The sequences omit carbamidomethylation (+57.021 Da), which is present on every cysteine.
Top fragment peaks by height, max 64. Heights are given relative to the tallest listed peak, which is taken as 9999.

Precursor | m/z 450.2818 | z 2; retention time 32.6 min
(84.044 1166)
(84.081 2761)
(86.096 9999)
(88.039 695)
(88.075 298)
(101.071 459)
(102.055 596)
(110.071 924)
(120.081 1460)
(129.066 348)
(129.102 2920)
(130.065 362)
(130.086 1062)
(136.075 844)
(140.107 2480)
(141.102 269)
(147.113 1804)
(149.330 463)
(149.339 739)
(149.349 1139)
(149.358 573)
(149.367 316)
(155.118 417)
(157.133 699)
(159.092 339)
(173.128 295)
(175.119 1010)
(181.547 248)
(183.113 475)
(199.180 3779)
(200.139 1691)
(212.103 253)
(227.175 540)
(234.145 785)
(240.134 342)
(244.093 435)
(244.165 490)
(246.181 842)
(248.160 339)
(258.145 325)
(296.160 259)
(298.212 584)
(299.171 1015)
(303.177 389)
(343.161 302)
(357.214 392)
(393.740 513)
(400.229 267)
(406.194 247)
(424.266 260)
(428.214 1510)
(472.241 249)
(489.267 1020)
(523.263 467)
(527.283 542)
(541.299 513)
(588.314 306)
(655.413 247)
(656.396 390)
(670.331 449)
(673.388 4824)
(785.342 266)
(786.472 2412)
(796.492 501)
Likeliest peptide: IIK(prop)NEVK, probability 0.90
Elemental formula: C41H74N10O12
Calculated mass: 898.5488 Da
Intensity explained: 63%
Source protein: Large ribosomal subunit protein eL14 (RPL14, P50914)
Taxon: Homo sapiens
Neutral mass: 898.549 Da
Peaks accounted for:
(84.044 1166) imm(E-H2O)
(84.081 2761) imm(K-NH3)
(86.096 9999) imm(L/I)
(88.039 695) ?
(88.075 298) ?
(101.071 459) ?
(102.055 596) imm(E)
(110.071 924) ?
(120.081 1460) ?
(129.066 348) ?
(129.102 2920) y(1)-H2O
(130.065 362) ?
(130.086 1062) y(1)-NH3
(136.075 844) ?
(140.107 2480) ?
(141.102 269) ?
(147.113 1804) y(1)
(149.330 463) ?
(149.339 739) ?
(149.349 1139) ?
(149.358 573) ?
(149.367 316) ?
(155.118 417) ?
(157.133 699) ?
(159.092 339) ?
(173.128 295) ?
(175.119 1010) ?
(181.547 248) ?
(183.113 475) ?
(199.180 3779) a(2)
(200.139 1691) ?
(212.103 253) ?
(227.175 540) b(2)
(234.145 785) ?
(240.134 342) ?
(244.093 435) internal NE
(244.165 490) ?
(246.181 842) y(2)
(248.160 339) ?
(258.145 325) ?
(296.160 259) ?
(298.212 584) internal IK(prop)
(299.171 1015) internal K(prop)N
(303.177 389) ?
(343.161 302) internal NEV
(357.214 392) y(3)-H2O
(393.740 513) y(6)++
(400.229 267) ?
(406.194 247) ?
(424.266 260) ?
(428.214 1510) internal K(prop)NE
(472.241 249) y(4)-NH3
(489.267 1020) y(4)
(523.263 467) ?
(527.283 542) internal K(prop)NEV
(541.299 513) internal IK(prop)NE
(588.314 306) ?
(655.413 247) ?
(656.396 390) ?
(670.331 449) ?
(673.388 4824) y(5)
(785.342 266) ?
(786.472 2412) y(6)
(796.492 501) ?

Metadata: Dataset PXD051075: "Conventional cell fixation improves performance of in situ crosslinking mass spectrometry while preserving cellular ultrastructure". Species listed for the study: Escherichia coli and Homo sapiens. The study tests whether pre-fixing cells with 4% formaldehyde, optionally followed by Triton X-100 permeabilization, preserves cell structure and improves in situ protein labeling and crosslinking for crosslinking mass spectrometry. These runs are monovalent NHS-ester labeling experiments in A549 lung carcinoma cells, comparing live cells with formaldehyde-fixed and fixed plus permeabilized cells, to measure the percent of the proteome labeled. Sample conditions: strain: A549; material: cells; treatment: no fixation; dose: 1 mM labeling reagent; time: 30 min labeling; medium: Ham's F-12K with 10% FBS. Protease used: trypsin. Data were collected with HCD fragmentation on Orbitrap Eclipse.